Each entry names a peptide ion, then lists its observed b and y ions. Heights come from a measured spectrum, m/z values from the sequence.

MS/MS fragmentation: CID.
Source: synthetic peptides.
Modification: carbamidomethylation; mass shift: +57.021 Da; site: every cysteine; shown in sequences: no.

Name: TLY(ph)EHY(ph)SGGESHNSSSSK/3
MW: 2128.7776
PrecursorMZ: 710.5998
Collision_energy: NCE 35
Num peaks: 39
215.1390 4 b_2
234.1448 2 y_2
321.1768 2 y_3
373.6750 9 y_7++
408.2089 8 y_4
417.1910 10 y_8++
458.1687 8 b_3
495.2409 10 y_5
510.2231 5 y_10++
527.6696 1 b_7++
538.7338 9 y_11++
582.2498 9 y_12++
587.2112 6 b_4
609.2839 19 y_6
649.2123 3 b_10++
692.7283 30 b_11++
703.7646 6 y_13++
724.2702 4 b_5
746.3428 7 y_7
761.2578 6 b_12++
772.2941 23 y_14++
818.2793 11 b_13++
833.3748 11 y_8
836.8154 9 y_15++
861.7953 4 b_14++
905.3113 2 b_15++
948.8273 2 b_16++
958.3302 100 y_16++
962.4174 1 y_9
967.2999 6 b_6
992.3433 13 b_17++
1014.8723 4 y_17++
1019.4388 4 y_10
1054.3319 2 b_7
1076.4603 5 y_11
1111.3534 4 b_8
1163.4923 5 y_12
1168.3748 2 b_9
1297.4174 7 b_10

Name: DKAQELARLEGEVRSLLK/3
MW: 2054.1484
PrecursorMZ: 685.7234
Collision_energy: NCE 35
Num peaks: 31
244.1292 2 b_2
260.1969 1 y_2
315.1663 3 b_3
358.2449 2 y_6++
443.2249 1 b_4
451.2769 4 y_8++
456.7485 2 b_8++
460.3130 2 y_4
513.2905 2 b_9++
572.2675 4 b_5
577.8118 4 b_10++
606.3226 2 b_11++
616.4141 2 y_5
650.3908 10 y_11++
670.8439 7 b_12++
715.4825 7 y_6
720.3781 2 b_13++
742.4514 18 y_13++
756.3887 2 b_7
798.4286 11 b_14++
806.9727 31 y_14++
844.5251 2 y_7
871.0020 44 y_15++
898.4867 14 b_16++
901.5466 8 y_8
906.5205 100 y_16++
912.4897 3 b_8
955.0287 31 b_17++
1030.5891 2 y_9
1143.6732 1 y_10
1154.6165 2 b_10

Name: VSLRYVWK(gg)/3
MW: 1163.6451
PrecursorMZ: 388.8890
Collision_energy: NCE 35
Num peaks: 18
187.1077 20 b_2
224.1212 15 y_2++
228.6501 2 b_4++
261.1557 29 y_1
273.6554 1 y_3++
310.1818 7 b_5++
355.1870 2 y_4++
359.7159 67 b_6++
433.2376 9 y_5++
447.2350 86 y_2
452.7556 16 b_7++
456.2929 2 b_4
489.7796 100 y_6++
533.2957 90 y_7++
546.3035 2 y_3
619.3562 14 b_5
709.3668 2 y_4
718.4246 21 b_6

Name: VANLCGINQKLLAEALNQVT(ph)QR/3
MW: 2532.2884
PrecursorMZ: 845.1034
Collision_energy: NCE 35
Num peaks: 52
285.1557 4 b_3
292.1336 1 y_4++
303.1775 12 y_2
356.1629 3 y_5++
398.2398 4 b_4
413.1844 3 y_6++
469.7264 4 y_7++
484.1915 41 y_3
505.2450 4 y_8++
549.7899 4 b_10++
558.2704 6 b_5
569.7662 4 y_9++
583.2599 19 y_4
605.2848 8 y_10++
606.3319 12 b_11++
615.2919 3 b_6
661.8268 5 y_11++
662.8739 13 b_12++
698.3925 20 b_13++
711.3185 23 y_5
718.3689 7 y_12++
728.3760 17 b_7
762.9138 21 b_14++
782.4164 12 y_13++
798.4323 70 b_15++
825.3615 65 y_6
854.9744 13 b_16++
903.4671 11 y_15++
911.9958 14 b_17++
938.4455 30 y_7
960.0092 7 y_16++
970.4775 9 b_9
976.0251 13 b_18++
988.5199 18 y_17++
1009.4827 16 y_8
1025.5593 100 b_19++
1068.5352 18 y_18++
1098.5724 5 b_10
1116.0663 5 b_20++
1125.0773 11 y_19++
1138.5253 12 y_9
1180.0956 19 b_21++
1182.0986 5 y_20++
1209.5624 11 y_10
1211.6565 9 b_11
1217.6172 2 y_21++
1322.6464 1 y_11
1324.7406 7 b_12
1395.7777 6 b_13
1435.7305 3 y_12
1524.8203 4 b_14
1595.8574 2 b_15

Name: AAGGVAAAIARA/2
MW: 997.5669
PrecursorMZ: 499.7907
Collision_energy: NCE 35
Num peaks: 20
246.1561 11 y_2
257.1244 7 b_4
317.1932 18 y_3
322.1979 1 y_7++
356.1928 33 b_5
371.7321 7 y_8++
400.2429 8 y_9++
427.2299 39 b_6
428.7536 12 y_10++
430.2773 27 y_4
455.2669 100 b_11++
464.2722 11 y_11++
569.3042 20 b_8
572.3515 28 y_6
643.3886 75 y_7
682.3882 17 b_9
742.4570 7 y_8
753.4254 13 b_10
799.4785 4 y_9
856.4999 9 y_10

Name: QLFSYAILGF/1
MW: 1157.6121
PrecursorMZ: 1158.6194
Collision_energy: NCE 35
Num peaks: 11
389.2183 2 b_3
476.2504 4 b_4
520.3130 3 y_5
639.3137 6 b_5
683.3763 4 y_6
710.3508 14 b_6
770.4083 2 y_7
823.4349 38 b_7
917.4767 3 y_8
936.5189 62 b_8
993.5404 100 b_9

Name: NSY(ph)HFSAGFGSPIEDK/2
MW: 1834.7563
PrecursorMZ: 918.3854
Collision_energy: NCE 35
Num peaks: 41
262.1397 3 y_2
391.1823 7 y_3
445.1119 7 b_3
446.7242 3 y_8++
472.6685 2 b_8++
475.2349 2 y_9++
504.2664 4 y_4
510.7535 2 y_10++
546.2028 1 b_9++
554.2695 9 y_11++
574.7135 2 b_10++
582.1708 24 b_4
601.3192 67 y_5
618.2295 4 b_11++
666.7559 2 b_12++
688.3512 22 y_6
696.3331 31 y_13++
723.2979 19 b_13++
729.2392 50 b_5
745.3727 65 y_7
787.8192 17 b_14++
816.2712 18 b_6
817.8480 99 y_14++
845.3327 22 b_15++
861.3640 30 y_15++
887.3083 60 b_7
892.4411 36 y_8
944.3298 22 b_8
949.4625 80 y_9
1020.4996 48 y_10
1091.3982 56 b_9
1107.5317 100 y_11
1148.4197 23 b_10
1235.4518 23 b_11
1254.6001 56 y_12
1332.5045 3 b_12
1391.6591 32 y_13
1445.5885 22 b_13
1574.6311 25 b_14
1634.6887 1 y_14
1689.6581 18 b_15

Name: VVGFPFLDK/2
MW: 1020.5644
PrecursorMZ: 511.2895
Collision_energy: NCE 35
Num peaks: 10
199.1441 24 b_2
256.1656 3 b_3
375.2238 11 y_3
403.2340 9 b_4
461.7553 5 y_8++
500.2867 1 b_5
619.3450 26 y_5
766.4134 3 y_6
823.4349 100 y_7
922.5033 3 y_8

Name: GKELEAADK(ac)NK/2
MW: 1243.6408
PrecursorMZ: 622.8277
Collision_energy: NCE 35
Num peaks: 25
186.1237 11 b_2
261.1557 7 y_2
279.1501 1 b_5++
314.6687 2 b_6++
315.1663 23 b_3
407.7007 2 b_8++
409.2061 2 y_7++
428.2504 33 b_4
431.2613 58 y_3
492.7535 3 b_9++
530.2695 7 y_9++
546.2882 41 y_4
549.7749 5 b_10++
557.2930 39 b_5
594.3170 6 y_10++
617.3253 40 y_5
628.3301 4 b_6
688.3624 100 y_6
699.3672 23 b_7
814.3941 45 b_8
817.4050 74 y_7
930.4891 58 y_8
984.4996 13 b_9
1059.5317 55 y_9
1098.5426 14 b_10

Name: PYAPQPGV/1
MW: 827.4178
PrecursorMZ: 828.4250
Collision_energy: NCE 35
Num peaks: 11
261.1234 4 b_2
272.1605 36 y_3
332.1605 16 b_3
400.2191 2 y_4
429.2133 3 b_4
497.2718 100 y_5
557.2719 91 b_5
568.3090 33 y_6
654.3246 5 b_6
711.3461 11 b_7
731.3723 1 y_7

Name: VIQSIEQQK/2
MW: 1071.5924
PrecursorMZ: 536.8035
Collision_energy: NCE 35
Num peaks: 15
213.1598 24 b_2
275.1714 6 y_2
323.1819 2 y_5++
341.2183 26 b_3
403.2299 18 y_3
428.2504 9 b_4
430.7273 100 y_7++
487.2693 12 y_8++
541.3344 11 b_5
645.3566 15 y_5
670.3770 13 b_6
732.3887 69 y_6
798.4356 5 b_7
860.4472 71 y_7
926.4942 10 b_8